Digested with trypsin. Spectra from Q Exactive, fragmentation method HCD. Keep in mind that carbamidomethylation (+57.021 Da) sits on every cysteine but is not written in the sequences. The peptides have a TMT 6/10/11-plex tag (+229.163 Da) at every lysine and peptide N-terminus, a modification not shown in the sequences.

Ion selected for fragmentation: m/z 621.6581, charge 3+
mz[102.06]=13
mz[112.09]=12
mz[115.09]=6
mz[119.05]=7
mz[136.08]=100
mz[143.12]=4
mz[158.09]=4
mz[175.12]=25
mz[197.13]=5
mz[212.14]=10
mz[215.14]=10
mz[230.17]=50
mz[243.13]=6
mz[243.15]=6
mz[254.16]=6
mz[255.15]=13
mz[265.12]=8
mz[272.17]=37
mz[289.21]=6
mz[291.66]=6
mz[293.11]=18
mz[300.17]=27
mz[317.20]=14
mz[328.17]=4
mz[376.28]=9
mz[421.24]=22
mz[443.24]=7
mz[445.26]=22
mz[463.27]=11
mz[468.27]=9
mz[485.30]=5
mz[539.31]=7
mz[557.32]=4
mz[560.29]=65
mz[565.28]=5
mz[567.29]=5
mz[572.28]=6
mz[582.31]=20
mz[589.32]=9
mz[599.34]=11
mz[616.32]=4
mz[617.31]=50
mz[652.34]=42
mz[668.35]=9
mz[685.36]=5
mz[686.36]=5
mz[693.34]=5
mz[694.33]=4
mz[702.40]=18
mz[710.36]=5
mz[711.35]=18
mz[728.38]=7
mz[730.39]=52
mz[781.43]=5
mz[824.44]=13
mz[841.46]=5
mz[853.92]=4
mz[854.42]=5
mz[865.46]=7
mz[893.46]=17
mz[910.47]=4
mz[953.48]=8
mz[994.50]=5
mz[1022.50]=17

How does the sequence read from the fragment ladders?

Precursor (3+) at m/z 621.6581: neutral mass 1861.952 Da.

y-ion ladder, read starting at the C-terminus, from H2O plus a proton (19.018):
y1 175.12: +156.10 = R
y2 272.17: +97.05 = P
y4 485.30: +213.13 = a gap (could be G + R, or N + V, in either order)
y5 599.34: +114.04 = N
y6 728.38: +129.04 = E
y7 841.46: +113.08 = L/I
Subtracting the last y ion from MH+: 1021.50 = unidentified residues

Reading from the N-terminal end, the b series starts at a proton (1.007):
b1 317.20: +316.19 = S with the terminal +229.16
b2 445.26: +128.06 = Q
b3 560.29: +115.03 = maybe D
b4 617.31: +57.02 = G
b5 730.39: +113.08 = L/I
b6 893.46: +163.07 = Y
b7 1022.50: +129.04 = E

These singly charged ions give only part of the sequence: SQ[115.03 Da]GLYELEN[213.13 Da]PR. I and L are not distinguished.

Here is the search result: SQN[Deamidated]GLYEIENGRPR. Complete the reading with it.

115.03 = N[Deamidated] (calculated 115.027)
213.13 = GR (calculated 213.123)
The whole peptide comes to 1861.949 Da, against 1861.952 measured.

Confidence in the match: 99%
Marked peaks:
102.06 → imm. E
112.09 → imm. R-NH3
136.08 → imm. Y
158.09 → y1-NH3+
175.12 → y1+
215.14 → int(EI-CO)
230.17 → intact tag
243.13 → int(EI)
243.15 → y4++
254.16 → y2-H2O+
255.15 → y2-NH3+
265.12 → int(YE-CO)
272.17 → y2+
289.21 → a1+
291.66 → y5-NH3++
293.11 → int(YE)
300.17 → y5++
317.20 → b1+
328.17 → int(NGR)
421.24 → y7++
445.26 → b2+
468.27 → y4-NH3+
485.30 → y4+
560.29 → b3+
567.29 → y9++
582.31 → y5-NH3+
589.32 → a4+
599.34 → y5+
617.31 → b4+
652.34 → y11++
702.40 → a5+
710.36 → y6-H2O+
711.35 → y6-NH3+
728.38 → y6+
730.39 → b5+
824.44 → y7-NH3+
841.46 → y7+
865.46 → a6+
893.46 → b6+
953.48 → y8-NH3+
994.50 → a7+
1022.50 → b7+